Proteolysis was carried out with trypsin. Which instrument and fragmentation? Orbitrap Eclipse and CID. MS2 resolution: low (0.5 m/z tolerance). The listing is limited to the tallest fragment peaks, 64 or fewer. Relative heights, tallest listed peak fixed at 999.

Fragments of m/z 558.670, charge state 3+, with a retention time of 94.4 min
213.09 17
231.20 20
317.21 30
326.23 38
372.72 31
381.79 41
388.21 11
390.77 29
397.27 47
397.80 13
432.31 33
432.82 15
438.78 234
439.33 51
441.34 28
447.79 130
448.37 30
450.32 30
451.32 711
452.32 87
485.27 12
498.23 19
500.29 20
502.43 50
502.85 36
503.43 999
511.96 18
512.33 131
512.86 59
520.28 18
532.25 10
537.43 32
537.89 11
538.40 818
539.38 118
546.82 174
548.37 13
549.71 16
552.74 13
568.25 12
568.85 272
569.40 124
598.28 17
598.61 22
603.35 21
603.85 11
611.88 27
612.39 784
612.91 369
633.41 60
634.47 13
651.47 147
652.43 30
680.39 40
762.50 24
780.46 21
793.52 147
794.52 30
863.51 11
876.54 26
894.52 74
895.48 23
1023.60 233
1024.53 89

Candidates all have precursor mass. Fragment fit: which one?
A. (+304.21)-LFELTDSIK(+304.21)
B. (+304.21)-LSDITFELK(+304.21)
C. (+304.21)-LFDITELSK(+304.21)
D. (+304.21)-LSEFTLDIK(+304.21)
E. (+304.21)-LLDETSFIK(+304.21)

C, namely (+304.21)-LFDITELSK(+304.21). A count of matched b and y ions gives 4 for A, 1 for B, 12 for C, 2 for D and 3 for E.

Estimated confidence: very high
Assigned peaks: y1 at 451.32 | y2 at 538.40 | y3 at 651.47 | y3++ at 326.23 | y4 at 780.46 | y4++ at 390.77 | y5++ at 441.34 | b3 at 680.39 | b4 at 793.52 | b4++ at 397.27 | b5 at 894.52 | b5++ at 447.79 | b6 at 1023.60 | b6++ at 512.33 | b7++ at 568.85 | b8++ at 612.39 | y3-H2O at 633.41 | y4-H2O at 762.50 | y4-H2O++ at 381.79 | y5-H2O++ at 432.31 | b5-H2O at 876.54 | b5-H2O++ at 438.78 | b6-H2O++ at 503.43 | b8-H2O++ at 603.35 | a2 at 537.43 | y1 iso1 at 452.32 | y2 iso1 at 539.38 | y3-H2O iso1 at 634.47 | b4 iso1 at 794.52 | b5 iso1 at 895.48 | b6 iso1 at 1024.53